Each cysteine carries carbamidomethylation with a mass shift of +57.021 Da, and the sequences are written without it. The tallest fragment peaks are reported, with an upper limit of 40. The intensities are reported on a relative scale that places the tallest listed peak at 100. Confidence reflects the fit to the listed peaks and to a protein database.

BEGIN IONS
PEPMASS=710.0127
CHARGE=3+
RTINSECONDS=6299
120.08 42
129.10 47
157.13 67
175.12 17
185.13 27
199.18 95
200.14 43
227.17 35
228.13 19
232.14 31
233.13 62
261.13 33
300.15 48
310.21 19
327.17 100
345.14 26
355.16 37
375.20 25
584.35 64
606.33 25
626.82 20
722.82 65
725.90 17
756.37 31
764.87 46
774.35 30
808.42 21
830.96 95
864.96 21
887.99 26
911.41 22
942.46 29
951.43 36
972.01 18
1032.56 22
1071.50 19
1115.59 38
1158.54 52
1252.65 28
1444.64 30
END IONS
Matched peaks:
175.12	y1 +R
232.14	y2 +G
774.35	y7
911.41	y8 +H
1444.64	y12
722.82	y12^2
951.43	y16^2
227.17	b2 +LI
310.21	b3-H2O
199.18	a2
345.14	int(TEN)
Best match: LITENLPSYWHGWSPDGR (probable)
Modified residues: none; Molecular formula: C98H138N26O28; Calculated monoisotopic mass: 2127.0174 Da; Precursor error: -0.5 ppm; Explained intensity: 27%; Cleavages seen: 6 of 17; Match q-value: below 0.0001; Neutral mass: 2127.016 Da

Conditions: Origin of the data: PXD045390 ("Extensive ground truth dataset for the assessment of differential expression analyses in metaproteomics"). Proteins were subjected to digestion with trypsin. Acquisition: HCD on Orbitrap Exploris 480.